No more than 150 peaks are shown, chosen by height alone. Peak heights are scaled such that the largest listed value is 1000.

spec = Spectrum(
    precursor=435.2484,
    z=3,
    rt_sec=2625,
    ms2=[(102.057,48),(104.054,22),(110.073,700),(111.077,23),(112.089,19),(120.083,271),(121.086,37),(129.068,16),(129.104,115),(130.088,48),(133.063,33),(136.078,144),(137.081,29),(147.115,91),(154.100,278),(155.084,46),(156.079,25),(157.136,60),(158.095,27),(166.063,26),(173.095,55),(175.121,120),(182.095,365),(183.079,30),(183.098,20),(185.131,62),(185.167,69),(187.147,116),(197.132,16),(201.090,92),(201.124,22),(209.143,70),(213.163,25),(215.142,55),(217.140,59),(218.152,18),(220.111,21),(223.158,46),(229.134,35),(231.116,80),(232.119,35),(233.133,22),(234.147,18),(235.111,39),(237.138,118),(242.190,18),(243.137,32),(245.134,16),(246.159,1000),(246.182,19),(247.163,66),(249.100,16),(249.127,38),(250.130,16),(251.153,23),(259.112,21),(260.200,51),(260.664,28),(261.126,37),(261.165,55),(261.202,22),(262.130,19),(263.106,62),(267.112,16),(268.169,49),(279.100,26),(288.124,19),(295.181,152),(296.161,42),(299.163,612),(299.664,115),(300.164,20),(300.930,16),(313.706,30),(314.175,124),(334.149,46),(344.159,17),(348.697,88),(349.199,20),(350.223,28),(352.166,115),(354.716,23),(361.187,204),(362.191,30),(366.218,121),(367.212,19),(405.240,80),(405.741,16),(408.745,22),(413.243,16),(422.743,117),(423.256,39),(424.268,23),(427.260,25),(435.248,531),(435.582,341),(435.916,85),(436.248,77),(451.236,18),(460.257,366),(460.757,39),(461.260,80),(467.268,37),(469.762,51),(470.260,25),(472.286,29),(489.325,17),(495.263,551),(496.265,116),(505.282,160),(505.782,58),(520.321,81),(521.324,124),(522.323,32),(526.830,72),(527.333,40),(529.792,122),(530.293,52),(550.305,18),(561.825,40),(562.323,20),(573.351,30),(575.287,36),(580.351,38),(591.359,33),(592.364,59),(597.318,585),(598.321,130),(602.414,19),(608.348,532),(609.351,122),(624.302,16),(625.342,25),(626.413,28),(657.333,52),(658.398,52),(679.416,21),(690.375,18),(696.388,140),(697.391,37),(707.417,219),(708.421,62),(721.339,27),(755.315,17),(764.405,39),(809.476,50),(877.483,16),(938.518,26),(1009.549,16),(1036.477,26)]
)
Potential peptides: no reliable match
Precursor neutral mass: 1302.723 Da

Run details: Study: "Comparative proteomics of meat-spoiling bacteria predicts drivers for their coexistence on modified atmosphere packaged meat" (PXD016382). Recorded for this sample: material: bacterial cells; medium: meat simulation medium; time: exponential growth phase. Proteolysis was carried out with trypsin. Instrument: Q Exactive HF-X; fragmentation: HCD.